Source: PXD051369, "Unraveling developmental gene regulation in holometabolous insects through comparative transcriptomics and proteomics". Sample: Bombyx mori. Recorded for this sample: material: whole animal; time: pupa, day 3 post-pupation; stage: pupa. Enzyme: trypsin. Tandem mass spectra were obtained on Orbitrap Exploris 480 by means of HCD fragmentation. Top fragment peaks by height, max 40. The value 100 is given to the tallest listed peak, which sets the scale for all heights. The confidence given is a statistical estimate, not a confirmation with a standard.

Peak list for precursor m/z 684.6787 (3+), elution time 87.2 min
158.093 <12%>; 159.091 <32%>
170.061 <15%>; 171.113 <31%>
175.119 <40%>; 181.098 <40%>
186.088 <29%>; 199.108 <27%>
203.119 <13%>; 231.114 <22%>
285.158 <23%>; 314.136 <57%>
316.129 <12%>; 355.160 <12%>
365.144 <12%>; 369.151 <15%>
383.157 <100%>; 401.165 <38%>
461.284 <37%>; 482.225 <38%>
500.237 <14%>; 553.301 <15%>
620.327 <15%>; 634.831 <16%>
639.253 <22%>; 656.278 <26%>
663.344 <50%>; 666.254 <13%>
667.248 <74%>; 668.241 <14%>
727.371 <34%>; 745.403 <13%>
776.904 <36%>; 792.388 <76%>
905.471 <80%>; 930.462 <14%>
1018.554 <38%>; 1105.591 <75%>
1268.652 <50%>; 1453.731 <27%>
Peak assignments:
m/z 175.119: y1 +R
m/z 461.284: y4 +GTK
m/z 663.344: y6 +SD
m/z 792.388: y7 +E
m/z 905.471: y8 +L
m/z 1018.554: y9 +L
m/z 1105.591: y10 +S
m/z 553.301: y10^2
m/z 1268.652: y11 +Y
m/z 634.831: y11^2
m/z 1453.731: y13 +GQ
m/z 727.371: y13^2
m/z 776.904: y14^2 +V
m/z 199.108: b2 +[Acetyl]-VG
m/z 314.136: b3 +D
m/z 401.165: b4 +S
m/z 500.237: b5 +V
m/z 158.093: y1-NH3
m/z 181.098: b2-H2O
m/z 383.157: b4-H2O
m/z 482.225: b5-H2O
m/z 930.462: b18-H2O^2
m/z 171.113: a2
m/z 186.088: int(GQ)
m/z 285.158: int(VGQ)
Peptide call: [Acetyl]-VGDSVVGQYSLLESDGTKR (90%)
PTMs: acetylation on the N-terminus
Formula: C87H142N24O33
Bond coverage: 13 of 18
Protein match: Putative cuticle protein (BmorCPR63, C0H6Q5)
Residues: 47-65
Residues whose order the peaks leave open: V1-G2, G7-Q8, S14-D15, G16-K18